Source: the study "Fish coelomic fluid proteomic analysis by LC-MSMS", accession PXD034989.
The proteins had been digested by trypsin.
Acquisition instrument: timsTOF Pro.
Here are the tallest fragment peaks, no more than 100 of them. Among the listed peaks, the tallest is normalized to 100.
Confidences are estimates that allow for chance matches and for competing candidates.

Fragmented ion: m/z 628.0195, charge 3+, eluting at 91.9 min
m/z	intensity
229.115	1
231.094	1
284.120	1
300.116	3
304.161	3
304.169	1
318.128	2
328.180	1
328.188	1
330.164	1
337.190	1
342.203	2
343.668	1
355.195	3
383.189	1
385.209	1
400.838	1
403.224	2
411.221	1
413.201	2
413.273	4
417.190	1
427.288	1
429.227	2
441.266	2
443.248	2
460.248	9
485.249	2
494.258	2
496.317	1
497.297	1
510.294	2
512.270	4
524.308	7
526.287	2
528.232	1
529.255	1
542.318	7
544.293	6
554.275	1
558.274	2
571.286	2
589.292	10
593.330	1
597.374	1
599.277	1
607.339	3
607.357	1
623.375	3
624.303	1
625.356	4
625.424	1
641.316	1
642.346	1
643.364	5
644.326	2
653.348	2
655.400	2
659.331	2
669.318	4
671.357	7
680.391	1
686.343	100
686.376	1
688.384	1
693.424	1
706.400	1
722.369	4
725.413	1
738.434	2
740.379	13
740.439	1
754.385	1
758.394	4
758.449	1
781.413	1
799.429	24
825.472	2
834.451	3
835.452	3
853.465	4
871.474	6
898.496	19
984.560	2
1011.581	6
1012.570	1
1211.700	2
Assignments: 304.161 -> y2 +ER, 403.224 -> y3 +V, 460.248 -> y4 +G, 589.292 -> y5 +E, 686.343 -> y6 +P, 799.429 -> y7 +L, 898.496 -> y8 +V, 1011.581 -> y9 +L, 1211.700 -> y11 +SL, 229.115 -> b2 +ID, 342.203 -> b3 +I, 441.266 -> b4 +V, 542.318 -> b5 +T, 671.357 -> b6 +E, 758.394 -> b7 +S, 871.474 -> b8 +L, 984.560 -> b9 +L, 571.286 -> y5-H2O, 669.318 -> y6-NH3, 781.413 -> y7-H2O, 497.297 -> y9-H2O^2, 524.308 -> b5-H2O, 653.348 -> b6-H2O, 740.379 -> b7-H2O, 853.465 -> b8-H2O, 413.273 -> a4, 643.364 -> a6, 300.116 -> internal TES-H2O, 318.128 -> internal TES, 328.188 -> internal DIV, 330.164 -> internal VTE, 383.189 -> internal PEGV, 443.248 -> internal IVTE
Peptide: IDIVTESLLVLPEGVER
Confidence: confident
Mods: none
Precursor error: -4.9 ppm
Bond coverage: 14 of 16
Residues whose order the peaks leave open: I1-D2, E16-R17